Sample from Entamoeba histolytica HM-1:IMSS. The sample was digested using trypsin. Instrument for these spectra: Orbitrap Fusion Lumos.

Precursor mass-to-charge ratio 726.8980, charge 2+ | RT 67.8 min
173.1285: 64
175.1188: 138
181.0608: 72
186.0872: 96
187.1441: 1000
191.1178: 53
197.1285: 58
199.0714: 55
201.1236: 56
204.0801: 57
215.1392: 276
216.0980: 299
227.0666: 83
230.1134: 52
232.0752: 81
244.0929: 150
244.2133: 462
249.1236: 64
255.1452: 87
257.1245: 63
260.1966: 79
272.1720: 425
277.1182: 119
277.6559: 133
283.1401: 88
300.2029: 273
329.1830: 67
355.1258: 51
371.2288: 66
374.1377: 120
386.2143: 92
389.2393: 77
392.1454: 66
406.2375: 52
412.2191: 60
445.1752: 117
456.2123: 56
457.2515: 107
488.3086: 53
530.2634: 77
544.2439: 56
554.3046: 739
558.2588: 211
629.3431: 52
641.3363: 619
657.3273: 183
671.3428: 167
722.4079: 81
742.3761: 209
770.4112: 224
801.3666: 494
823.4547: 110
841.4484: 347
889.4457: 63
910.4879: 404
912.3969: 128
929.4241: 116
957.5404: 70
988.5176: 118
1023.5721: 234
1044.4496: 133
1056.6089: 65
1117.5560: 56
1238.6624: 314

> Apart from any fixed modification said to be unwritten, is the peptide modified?
No, there is none to report.

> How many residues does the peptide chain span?
Residue count: 13.

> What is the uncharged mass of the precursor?
The calculation (m/z − 1.00728) × 2 returns 1451.781 Da.

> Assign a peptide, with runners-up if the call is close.
TISQLSTSFVEIK
Confidence: 0.99

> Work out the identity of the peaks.
260.1966 y2
389.2393 y3
488.3086 y4
722.4079 y6
823.4547 y7
910.4879 y8
1023.5721 y9
1238.6624 y11
215.1392 b2
371.2288 y3-H2O
197.1285 b2-H2O
412.2191 b4-H2O
187.1441 a2
329.1830 internal ISQ